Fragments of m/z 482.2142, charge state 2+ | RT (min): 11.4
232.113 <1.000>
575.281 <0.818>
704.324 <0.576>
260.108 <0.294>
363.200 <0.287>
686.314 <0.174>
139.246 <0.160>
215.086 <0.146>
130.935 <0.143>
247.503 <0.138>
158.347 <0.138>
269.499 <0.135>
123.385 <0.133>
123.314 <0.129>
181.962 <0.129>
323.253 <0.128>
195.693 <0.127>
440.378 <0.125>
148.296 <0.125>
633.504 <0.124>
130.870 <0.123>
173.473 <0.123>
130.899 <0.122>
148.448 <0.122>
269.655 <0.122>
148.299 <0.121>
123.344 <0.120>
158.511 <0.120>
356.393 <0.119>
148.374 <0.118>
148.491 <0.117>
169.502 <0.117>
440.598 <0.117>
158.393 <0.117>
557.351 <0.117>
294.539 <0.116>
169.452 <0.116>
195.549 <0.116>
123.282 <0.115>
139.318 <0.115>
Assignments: y3+ +STR 363.200, y5+ +PD 575.281, y6+ +E 704.324, b2+ +C[Carbamidomethyl]V 260.108, y6-H2O+ 686.314, a2+ 232.113
Assignment: C[Carbamidomethyl]VEPDSTR
Certainty: low

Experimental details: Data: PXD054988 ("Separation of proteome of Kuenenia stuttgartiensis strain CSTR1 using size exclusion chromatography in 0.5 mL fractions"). Organism(s): Candidatus Kuenenia stuttgartensis. Recorded for this sample: run type: fraction series; strain: CSTR1; material: cell extract; extract: size exclusion fraction F17 (0.5 mL); fraction: F17. Proteins were subjected to digestion with trypsin. Spectra were acquired by HCD fragmentation; the instrument was Orbitrap Fusion.